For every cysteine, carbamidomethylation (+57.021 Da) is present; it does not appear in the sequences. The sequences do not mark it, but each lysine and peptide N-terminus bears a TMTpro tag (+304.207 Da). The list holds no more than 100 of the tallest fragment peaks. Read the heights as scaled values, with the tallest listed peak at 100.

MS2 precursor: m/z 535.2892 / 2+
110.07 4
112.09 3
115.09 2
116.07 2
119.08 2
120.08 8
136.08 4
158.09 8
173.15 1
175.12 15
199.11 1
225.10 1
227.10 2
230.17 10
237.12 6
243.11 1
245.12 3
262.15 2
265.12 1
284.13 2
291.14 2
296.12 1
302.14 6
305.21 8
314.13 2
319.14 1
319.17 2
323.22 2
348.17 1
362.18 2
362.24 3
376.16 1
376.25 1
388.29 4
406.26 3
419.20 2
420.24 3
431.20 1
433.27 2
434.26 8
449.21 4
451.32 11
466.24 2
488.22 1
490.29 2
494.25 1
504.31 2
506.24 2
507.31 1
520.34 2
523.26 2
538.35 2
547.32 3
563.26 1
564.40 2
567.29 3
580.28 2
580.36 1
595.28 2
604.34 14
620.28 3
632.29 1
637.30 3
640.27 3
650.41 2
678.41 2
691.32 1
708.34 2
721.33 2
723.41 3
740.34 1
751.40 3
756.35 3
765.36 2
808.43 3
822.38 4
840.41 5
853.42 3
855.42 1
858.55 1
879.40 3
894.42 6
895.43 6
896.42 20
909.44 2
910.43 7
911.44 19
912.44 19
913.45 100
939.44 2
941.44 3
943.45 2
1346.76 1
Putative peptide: GAGGGFGSR - very strong, 99%
Modifications: only the fixed ones; Molecular formula: C39[13C]7H73N13[15N]2O14; Calculated mass: 1068.5637 Da; Error: +0.1 ppm; Intensity explained: 26%; Bonds covered: 8 of 8; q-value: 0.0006; Protein: Keratin, type II cytoskeletal 1 (KRT1, P04264); Location: 57-65; Organism: Homo sapiens
Peak identities:
imm. R-NH3: 112.09
imm. F: 120.08
y1-NH3: 158.09
y1: 175.12
internal AGGG: 243.11
y2-NH3: 245.12
y2: 262.15
y3-NH3: 302.14
whole tag: 305.21
internal GGGF: 319.14
y3: 319.17
b1: 362.24
b2: 433.27
y4-NH3: 449.21
y4: 466.24
b3: 490.29
y5-NH3: 506.24
y5: 523.26
b4: 547.32
y6-NH3: 563.26
y6: 580.28
b5: 604.34
y7-NH3: 620.28
y7: 637.30
y8-NH3: 691.32
y8: 708.34
a6: 723.41
b6: 751.40
b7: 808.43

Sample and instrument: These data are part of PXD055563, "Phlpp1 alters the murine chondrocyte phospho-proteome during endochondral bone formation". Species sampled: Mus musculus. Sample details: material: chondrocytes; extract: total protein (unenriched); fraction: 12. Protein cleavage by trypsin. For these measurements the instrument was Orbitrap Fusion Lumos.